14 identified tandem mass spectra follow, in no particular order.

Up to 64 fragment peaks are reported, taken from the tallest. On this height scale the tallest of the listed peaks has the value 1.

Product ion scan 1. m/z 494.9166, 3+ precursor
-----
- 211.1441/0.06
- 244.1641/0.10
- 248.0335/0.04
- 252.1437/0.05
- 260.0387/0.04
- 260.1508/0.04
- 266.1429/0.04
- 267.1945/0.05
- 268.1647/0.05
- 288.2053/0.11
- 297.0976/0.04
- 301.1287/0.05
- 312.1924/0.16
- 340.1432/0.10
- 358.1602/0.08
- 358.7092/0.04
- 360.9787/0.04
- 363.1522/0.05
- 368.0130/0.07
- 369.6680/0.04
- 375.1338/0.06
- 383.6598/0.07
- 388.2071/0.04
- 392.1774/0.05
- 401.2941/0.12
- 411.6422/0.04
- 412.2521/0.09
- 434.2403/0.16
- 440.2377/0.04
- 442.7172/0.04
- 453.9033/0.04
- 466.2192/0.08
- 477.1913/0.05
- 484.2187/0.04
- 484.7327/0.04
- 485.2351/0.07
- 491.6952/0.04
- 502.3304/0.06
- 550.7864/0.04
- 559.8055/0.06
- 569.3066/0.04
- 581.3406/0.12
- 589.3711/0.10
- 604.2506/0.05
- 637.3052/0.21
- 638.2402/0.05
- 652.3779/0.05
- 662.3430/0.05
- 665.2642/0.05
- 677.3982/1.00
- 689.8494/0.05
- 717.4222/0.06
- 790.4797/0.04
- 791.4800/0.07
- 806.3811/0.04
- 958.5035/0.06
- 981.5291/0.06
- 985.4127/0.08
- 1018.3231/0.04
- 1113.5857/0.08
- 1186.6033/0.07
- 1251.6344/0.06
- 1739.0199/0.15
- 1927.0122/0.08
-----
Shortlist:
1. SGGYHYTQSTLLR - confident
PTMs: none; Formula: C65H99N19O21; Matched intensity: 16%
Assigned peaks:
y2: 288.2053
b7(2+): 383.6598
y3: 401.2941
y4: 502.3304
y9-H2O(2+): 550.7864
y9(2+): 559.8055
y5: 589.3711
b6: 665.2642
y12-NH3(2+): 689.8494
y6: 717.4222
y8: 981.5291

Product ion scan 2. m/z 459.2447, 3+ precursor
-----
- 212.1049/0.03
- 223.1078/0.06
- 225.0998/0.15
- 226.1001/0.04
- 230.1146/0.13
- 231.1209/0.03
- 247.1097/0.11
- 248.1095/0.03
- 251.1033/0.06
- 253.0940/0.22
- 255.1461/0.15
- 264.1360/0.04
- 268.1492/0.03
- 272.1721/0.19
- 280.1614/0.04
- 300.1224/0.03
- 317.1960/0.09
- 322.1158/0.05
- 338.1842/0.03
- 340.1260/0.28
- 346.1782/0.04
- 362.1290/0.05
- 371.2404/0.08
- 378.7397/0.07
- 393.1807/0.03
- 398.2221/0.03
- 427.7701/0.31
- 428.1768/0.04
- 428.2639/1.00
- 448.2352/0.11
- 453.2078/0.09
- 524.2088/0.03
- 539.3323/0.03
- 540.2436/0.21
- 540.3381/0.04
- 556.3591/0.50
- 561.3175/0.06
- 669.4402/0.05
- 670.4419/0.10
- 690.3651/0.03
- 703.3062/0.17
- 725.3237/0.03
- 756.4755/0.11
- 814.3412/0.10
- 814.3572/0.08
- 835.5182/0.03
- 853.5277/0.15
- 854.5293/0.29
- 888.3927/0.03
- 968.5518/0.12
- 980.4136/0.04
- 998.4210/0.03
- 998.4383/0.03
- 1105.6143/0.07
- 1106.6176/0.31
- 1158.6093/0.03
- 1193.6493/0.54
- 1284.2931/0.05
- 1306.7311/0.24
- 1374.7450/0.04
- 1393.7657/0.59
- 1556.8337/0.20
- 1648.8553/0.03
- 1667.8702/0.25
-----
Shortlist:
1. KVVEETELMAAR - probable
PTMs: none; Formula: C58H102N16O20S; Matched intensity: 4%
Assigned peaks:
y3: 317.1960
y4: 448.2352
y5: 561.3175
y6: 690.3651

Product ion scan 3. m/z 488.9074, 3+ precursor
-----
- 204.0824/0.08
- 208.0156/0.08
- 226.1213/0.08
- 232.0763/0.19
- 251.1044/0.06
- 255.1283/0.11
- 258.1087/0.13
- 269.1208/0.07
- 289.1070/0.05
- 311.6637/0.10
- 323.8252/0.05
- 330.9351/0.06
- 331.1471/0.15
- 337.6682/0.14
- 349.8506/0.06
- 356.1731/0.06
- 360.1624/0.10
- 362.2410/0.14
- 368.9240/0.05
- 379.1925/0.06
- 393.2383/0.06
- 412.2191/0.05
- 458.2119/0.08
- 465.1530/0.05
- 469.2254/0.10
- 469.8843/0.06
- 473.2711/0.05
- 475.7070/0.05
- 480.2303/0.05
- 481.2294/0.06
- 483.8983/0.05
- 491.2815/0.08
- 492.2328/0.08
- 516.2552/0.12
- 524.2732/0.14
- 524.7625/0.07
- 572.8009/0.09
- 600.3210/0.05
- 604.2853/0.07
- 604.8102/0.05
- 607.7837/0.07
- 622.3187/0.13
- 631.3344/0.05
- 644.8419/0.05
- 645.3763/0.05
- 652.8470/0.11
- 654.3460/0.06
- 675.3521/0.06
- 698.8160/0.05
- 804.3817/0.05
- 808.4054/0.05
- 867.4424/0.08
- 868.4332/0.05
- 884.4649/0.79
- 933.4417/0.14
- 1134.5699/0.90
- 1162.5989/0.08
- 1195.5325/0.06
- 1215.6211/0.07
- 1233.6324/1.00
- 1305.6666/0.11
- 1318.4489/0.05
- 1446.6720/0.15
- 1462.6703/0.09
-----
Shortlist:
1. C(cam)AVSYPGNPTSRR - probable
PTMs: carbamidomethylation on C1; Formula: C60H97N21O20S; Matched intensity: 47%
Assigned peaks:
a2: 204.0824
b2: 232.0763
internal SY: 251.1044
b3: 331.1471
y9(2+): 524.2732
y12(2+): 652.8470
y8-NH3: 867.4424
y8: 884.4649
y10: 1134.5699
y11-H2O: 1215.6211
y11: 1233.6324

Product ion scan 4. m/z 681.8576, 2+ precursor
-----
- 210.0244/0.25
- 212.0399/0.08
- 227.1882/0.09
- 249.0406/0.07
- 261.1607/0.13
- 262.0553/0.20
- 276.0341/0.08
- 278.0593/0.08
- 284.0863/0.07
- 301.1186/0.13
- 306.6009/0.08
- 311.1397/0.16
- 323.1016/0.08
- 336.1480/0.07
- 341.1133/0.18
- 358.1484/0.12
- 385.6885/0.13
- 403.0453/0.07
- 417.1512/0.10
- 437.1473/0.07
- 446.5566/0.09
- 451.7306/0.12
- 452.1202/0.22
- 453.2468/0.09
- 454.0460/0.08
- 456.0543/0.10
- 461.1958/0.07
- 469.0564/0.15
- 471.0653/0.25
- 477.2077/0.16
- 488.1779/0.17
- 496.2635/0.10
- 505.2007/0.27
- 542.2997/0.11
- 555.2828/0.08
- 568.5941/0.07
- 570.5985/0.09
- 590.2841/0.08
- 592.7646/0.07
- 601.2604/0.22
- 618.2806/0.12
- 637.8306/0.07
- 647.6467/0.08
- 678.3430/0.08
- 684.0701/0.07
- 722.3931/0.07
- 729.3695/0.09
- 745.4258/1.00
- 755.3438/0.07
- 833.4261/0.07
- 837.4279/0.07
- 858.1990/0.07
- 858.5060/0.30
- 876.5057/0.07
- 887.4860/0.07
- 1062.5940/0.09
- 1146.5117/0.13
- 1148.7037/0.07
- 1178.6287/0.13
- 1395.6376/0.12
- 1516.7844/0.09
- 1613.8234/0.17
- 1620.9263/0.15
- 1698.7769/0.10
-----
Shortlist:
1. ANDGFIPMSLIGK - probable
PTMs: none; Formula: C61H99N15O18S; Matched intensity: 32%
Assigned peaks:
b3-NH3: 284.0863
a5: 477.2077
b5-NH3: 488.1779
b5: 505.2007
internal PMSLI: 542.2997
b6-NH3: 601.2604
b6: 618.2806
y12-NH3(2+): 637.8306
y7: 745.4258
y8: 858.5060
y10: 1062.5940

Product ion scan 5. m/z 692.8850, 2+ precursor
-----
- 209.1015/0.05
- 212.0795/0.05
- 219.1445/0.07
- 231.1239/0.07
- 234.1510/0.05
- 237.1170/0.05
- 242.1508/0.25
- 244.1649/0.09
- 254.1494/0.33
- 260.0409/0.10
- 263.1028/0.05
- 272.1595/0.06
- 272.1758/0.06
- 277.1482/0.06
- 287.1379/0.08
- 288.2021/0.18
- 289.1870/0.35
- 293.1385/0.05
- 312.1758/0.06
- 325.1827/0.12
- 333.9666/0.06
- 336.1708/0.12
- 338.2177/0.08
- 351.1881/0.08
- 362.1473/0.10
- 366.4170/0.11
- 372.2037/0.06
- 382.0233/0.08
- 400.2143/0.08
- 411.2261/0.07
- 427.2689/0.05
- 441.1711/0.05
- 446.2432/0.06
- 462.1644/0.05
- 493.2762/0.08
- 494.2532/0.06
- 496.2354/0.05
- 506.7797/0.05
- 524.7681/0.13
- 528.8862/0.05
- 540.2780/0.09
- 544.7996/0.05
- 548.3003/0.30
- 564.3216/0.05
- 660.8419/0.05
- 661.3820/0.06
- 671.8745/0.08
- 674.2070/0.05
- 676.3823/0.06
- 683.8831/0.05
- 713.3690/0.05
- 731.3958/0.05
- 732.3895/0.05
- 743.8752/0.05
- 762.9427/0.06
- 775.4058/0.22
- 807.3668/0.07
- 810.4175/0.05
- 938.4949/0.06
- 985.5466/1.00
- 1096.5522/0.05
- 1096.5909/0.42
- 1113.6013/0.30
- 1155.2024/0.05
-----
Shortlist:
1. GTIQPINIMELR - probable
PTMs: none; Formula: C60H105N17O18S; Matched intensity: 44%
Assigned peaks:
internal IQ: 242.1508
a3: 244.1649
b3-H2O: 254.1494
b3: 272.1595
y2: 288.2021
internal PIN: 325.1827
b4: 400.2143
y8(2+): 493.2762
y9-H2O(2+): 548.3003
precursor-H2O(2+): 683.8831
y6: 775.4058
y8: 985.5466
y9: 1113.6013

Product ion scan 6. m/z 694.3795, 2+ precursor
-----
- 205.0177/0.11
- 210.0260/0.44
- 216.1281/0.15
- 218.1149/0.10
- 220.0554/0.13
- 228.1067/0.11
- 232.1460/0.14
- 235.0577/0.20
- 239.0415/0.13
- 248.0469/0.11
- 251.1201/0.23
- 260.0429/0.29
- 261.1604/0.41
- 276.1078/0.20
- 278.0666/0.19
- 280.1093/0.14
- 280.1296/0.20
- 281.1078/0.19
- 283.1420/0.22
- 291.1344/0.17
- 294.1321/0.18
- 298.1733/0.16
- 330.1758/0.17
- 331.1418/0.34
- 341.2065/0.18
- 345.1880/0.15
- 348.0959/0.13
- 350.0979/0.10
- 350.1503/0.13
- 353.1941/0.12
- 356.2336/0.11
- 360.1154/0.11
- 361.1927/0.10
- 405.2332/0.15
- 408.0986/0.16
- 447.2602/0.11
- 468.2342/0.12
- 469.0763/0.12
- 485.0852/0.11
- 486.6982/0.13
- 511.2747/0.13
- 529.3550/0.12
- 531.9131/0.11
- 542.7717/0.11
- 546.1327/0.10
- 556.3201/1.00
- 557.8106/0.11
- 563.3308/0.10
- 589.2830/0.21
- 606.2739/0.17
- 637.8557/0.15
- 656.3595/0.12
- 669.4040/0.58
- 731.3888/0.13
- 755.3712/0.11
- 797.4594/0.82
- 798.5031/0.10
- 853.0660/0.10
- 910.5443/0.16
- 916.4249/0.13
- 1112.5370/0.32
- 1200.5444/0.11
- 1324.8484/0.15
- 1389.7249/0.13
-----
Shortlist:
1. IGC(cam)FIQIPNLGR - probable
PTMs: carbamidomethylation on C3; Formula: C62H102N18O16S; Matched intensity: 25%
Assigned peaks:
b3: 331.1418
y8-NH3(2+): 447.2602
y5: 556.3201
y6: 669.4040
y7: 797.4594
y8: 910.5443

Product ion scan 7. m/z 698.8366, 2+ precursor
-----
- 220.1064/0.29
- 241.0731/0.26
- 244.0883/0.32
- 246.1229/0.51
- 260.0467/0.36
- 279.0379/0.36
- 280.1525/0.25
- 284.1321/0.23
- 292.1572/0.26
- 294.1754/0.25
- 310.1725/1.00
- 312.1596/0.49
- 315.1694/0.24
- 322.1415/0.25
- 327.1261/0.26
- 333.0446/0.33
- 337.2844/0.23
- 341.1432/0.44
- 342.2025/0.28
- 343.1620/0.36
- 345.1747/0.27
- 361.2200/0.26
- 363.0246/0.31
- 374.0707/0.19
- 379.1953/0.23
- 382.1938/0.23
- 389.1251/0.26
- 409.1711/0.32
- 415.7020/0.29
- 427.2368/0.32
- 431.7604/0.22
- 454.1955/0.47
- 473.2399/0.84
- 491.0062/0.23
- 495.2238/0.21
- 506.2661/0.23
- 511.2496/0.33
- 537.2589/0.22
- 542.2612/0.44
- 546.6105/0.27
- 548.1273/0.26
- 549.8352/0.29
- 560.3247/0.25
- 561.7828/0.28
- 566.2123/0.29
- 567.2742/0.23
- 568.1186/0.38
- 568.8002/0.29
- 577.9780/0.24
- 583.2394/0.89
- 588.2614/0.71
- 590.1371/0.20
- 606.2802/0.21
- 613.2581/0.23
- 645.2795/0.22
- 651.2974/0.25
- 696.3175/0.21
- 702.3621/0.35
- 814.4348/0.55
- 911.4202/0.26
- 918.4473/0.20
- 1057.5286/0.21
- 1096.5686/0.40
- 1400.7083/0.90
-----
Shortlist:
1. (pyro)-QEVNELIDYYK - confident
PTMs: cyclisation to pyroglutamate on the N-terminus; Formula: C64H93N13O22; Matched intensity: 31%
Assigned peaks:
y2: 310.1725
a3: 312.1596
b3-H2O: 322.1415
internal LID: 342.2025
internal EVN: 343.1620
b4: 454.1955
y3: 473.2399
b5-NH3: 566.2123
b5: 583.2394
y4: 588.2614
b6: 696.3175
y6: 814.4348
y8: 1057.5286

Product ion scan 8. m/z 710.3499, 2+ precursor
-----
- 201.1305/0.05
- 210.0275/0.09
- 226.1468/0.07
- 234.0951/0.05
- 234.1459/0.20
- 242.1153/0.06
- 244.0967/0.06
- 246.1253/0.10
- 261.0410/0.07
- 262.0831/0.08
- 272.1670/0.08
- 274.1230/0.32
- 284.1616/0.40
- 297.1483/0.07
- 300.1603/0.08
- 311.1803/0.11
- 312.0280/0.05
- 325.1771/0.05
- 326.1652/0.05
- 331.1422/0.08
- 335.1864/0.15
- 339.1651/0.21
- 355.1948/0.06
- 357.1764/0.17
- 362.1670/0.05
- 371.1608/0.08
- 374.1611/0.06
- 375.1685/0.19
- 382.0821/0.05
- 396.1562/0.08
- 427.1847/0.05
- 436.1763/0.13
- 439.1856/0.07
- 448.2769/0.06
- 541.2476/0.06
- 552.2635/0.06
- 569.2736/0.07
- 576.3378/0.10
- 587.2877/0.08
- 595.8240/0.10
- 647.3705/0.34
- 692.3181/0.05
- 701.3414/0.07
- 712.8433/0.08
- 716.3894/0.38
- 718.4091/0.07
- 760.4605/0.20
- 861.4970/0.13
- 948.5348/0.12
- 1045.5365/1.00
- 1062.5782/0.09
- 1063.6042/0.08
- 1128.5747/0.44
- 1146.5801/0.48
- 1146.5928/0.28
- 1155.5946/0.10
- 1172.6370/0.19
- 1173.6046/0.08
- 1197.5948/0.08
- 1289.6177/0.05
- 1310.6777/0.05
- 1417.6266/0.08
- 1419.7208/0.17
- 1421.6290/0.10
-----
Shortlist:
1. LC(cam)TPTMPSNGTLK - probable
PTMs: carbamidomethylation on C2; Formula: C59H102N16O20S2; Matched intensity: 34%
Assigned peaks:
a2: 246.1253
b2: 274.1230
b3: 375.1685
precursor-H2O(2+): 701.3414
y7: 716.3894
y10: 1045.5365
y11-H2O: 1128.5747
y11: 1146.5801

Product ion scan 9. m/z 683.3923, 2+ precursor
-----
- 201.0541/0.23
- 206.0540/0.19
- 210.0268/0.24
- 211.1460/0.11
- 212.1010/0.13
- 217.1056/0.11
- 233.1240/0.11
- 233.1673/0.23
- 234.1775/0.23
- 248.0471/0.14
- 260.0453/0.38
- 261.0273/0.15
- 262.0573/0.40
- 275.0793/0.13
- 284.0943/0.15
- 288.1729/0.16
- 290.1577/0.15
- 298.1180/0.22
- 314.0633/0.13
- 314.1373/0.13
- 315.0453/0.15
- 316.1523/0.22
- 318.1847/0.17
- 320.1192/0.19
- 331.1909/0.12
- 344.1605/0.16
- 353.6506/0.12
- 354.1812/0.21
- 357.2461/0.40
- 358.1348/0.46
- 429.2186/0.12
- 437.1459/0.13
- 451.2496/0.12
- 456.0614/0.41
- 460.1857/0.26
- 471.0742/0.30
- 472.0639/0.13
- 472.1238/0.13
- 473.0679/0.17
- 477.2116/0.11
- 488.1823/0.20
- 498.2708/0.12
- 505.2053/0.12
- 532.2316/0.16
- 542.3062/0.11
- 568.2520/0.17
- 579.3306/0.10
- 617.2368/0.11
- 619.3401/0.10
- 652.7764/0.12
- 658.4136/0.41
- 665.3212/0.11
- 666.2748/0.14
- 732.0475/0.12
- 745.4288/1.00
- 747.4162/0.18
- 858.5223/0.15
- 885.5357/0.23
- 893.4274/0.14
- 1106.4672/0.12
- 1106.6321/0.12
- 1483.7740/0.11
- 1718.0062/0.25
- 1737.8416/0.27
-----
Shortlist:
1. FLGYNISITPLK - probable
PTMs: none; Formula: C66H104N14O17; Matched intensity: 12%
Assigned peaks:
a2: 233.1673
b3: 318.1847
y3: 357.2461
y6: 658.4136
y8: 885.5357

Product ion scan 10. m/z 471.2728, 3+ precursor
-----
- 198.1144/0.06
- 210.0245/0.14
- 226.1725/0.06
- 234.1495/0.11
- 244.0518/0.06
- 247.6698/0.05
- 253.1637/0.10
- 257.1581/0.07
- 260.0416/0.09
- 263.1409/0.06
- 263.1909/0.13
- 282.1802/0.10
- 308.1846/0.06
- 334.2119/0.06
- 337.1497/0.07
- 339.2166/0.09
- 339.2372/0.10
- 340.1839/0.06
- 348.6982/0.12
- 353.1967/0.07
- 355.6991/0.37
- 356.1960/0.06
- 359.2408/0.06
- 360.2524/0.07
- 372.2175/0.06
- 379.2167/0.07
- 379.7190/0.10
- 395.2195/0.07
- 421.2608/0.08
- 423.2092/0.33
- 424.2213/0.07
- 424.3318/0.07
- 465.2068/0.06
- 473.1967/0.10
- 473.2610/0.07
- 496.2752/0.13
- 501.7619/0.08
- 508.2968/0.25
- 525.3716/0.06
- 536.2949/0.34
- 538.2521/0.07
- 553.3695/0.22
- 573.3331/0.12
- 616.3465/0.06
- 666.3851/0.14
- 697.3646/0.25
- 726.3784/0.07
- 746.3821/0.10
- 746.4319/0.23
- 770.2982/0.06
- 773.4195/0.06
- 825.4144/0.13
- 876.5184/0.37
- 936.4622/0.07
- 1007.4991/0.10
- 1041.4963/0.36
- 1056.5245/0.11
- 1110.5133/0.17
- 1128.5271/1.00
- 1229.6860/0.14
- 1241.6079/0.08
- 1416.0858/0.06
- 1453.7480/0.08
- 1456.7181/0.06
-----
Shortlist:
1. REHLPLAVYVSK - probable
PTMs: none; Formula: C65H106N18O17; Matched intensity: 22%
Assigned peaks:
a3: 395.2195
b3: 423.2092
y4: 496.2752
a4: 508.2968
b4: 536.2949
y6: 666.3851
b6: 746.4319
y8: 876.5184

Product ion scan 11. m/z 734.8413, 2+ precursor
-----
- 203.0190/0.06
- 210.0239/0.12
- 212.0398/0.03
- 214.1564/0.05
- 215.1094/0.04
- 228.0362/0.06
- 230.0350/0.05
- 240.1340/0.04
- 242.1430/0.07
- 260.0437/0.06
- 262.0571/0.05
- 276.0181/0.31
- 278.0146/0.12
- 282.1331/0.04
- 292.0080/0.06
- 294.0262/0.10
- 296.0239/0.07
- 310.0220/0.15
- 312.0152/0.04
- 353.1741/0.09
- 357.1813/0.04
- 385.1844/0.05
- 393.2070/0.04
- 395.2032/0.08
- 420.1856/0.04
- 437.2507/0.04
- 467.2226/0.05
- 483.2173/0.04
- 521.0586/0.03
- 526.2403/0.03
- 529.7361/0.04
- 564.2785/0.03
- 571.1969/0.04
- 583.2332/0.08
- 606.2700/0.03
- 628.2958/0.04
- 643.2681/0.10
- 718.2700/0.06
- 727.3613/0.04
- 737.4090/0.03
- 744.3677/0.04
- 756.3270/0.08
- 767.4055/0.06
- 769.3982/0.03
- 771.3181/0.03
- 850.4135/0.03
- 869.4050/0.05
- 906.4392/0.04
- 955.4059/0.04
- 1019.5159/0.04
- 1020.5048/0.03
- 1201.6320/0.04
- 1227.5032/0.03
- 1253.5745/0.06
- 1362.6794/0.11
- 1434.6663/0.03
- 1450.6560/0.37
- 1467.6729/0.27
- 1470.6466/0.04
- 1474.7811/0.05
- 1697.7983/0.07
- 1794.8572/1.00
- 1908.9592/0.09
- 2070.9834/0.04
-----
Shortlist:
1. QIGADDLETMGYR - probable
PTMs: none; Formula: C61H97N17O23S; Matched intensity: 8%
Assigned peaks:
a2: 214.1564
y3: 395.2032
b5-H2O: 467.2226
y4: 526.2403
b6-NH3: 583.2332
y6: 756.3270
y7: 869.4050

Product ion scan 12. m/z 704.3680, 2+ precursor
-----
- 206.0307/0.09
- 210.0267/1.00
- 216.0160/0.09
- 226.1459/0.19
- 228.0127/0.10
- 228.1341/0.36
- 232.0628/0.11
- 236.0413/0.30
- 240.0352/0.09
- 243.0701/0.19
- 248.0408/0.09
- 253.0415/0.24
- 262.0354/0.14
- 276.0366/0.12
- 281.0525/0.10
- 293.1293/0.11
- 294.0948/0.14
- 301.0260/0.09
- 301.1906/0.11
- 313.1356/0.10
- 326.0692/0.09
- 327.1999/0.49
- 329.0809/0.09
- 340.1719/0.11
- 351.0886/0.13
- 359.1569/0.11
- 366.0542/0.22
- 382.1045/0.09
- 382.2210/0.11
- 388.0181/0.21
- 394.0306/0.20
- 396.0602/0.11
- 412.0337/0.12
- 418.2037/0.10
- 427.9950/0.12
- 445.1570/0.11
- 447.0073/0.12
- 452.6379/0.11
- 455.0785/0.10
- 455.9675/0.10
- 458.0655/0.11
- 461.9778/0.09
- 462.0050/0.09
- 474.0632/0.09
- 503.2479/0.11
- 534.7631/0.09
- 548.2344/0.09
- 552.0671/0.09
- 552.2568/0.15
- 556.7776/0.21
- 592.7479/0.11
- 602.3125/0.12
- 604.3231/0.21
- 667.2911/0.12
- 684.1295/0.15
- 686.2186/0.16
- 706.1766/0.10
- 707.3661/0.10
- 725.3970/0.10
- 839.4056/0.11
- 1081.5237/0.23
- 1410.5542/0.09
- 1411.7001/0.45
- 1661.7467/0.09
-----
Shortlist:
1. LNVIEAC(cam)FNLSK - probable
PTMs: carbamidomethylation on C7; Formula: C62H102N16O19S; Matched intensity: 12%
Assigned peaks:
b2: 228.1341
b3: 327.1999
y7: 839.4056
y9: 1081.5237

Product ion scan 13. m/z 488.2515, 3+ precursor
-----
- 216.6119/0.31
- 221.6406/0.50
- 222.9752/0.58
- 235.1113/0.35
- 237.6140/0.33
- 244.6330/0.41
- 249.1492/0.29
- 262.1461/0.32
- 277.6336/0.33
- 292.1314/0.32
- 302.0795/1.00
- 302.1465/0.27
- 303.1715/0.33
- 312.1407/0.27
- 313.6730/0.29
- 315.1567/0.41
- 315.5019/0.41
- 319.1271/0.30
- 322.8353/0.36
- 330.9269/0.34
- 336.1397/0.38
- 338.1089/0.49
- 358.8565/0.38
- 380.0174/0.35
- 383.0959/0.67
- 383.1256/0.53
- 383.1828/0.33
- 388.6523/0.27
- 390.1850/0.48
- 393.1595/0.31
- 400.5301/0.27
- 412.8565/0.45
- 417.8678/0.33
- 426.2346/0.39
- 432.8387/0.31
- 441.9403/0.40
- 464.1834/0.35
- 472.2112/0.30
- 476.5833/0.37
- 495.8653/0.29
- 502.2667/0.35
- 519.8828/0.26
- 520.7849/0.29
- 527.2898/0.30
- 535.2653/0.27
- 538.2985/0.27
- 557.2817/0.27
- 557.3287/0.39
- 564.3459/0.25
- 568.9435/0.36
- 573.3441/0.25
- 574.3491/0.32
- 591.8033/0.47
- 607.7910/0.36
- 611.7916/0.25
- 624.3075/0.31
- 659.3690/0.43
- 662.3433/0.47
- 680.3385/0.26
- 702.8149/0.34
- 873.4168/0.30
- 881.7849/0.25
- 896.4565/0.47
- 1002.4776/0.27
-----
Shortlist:
1. KILSDEDSNINSK - probable
PTMs: none; Formula: C60H103N17O25; Matched intensity: 5%
Assigned peaks:
b5: 557.3287
y6: 662.3433
b9: 1002.4776

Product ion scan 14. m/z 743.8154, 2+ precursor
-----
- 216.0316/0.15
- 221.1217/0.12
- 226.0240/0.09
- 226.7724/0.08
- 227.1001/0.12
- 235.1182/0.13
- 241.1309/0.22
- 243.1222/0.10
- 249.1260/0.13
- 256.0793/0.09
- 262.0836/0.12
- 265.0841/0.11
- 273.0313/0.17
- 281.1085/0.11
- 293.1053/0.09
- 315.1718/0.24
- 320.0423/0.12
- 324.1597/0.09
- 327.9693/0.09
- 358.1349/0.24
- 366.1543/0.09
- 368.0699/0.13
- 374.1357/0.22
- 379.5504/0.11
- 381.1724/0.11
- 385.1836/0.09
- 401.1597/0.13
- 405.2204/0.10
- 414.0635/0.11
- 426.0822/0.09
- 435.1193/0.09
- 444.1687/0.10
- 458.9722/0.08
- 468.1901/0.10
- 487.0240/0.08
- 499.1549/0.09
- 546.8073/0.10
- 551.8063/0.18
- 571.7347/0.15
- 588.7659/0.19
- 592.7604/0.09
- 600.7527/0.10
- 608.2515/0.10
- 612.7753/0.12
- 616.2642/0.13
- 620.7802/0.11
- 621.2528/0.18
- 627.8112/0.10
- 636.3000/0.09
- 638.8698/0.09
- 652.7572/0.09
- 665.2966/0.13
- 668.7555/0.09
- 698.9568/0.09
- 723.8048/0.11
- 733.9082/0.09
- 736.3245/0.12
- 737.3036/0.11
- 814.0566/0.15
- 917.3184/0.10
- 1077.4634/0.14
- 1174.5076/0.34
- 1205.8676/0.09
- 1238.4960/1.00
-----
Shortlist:
1. FTPEM(ox)EAQC(cam)TEK - probable
PTMs: oxidation on M5 and carbamidomethylation on C9; Formula: C61H95N15O24S2; Matched intensity: 20%
Assigned peaks:
b2: 249.1260
y5: 665.2966
y6: 736.3245
y10-CH4SO: 1174.5076
y10: 1238.4960

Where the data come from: Sample origin: Saccharomyces cerevisiae. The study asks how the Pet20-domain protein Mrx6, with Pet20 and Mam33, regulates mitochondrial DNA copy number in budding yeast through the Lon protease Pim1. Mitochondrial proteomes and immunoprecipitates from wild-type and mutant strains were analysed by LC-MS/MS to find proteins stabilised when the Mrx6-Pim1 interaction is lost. Proteins were cut into peptides with trypsin. Spectra were acquired on impact II. Fragment m/z values are singly charged equivalents where a charge could be assigned, and as recorded otherwise.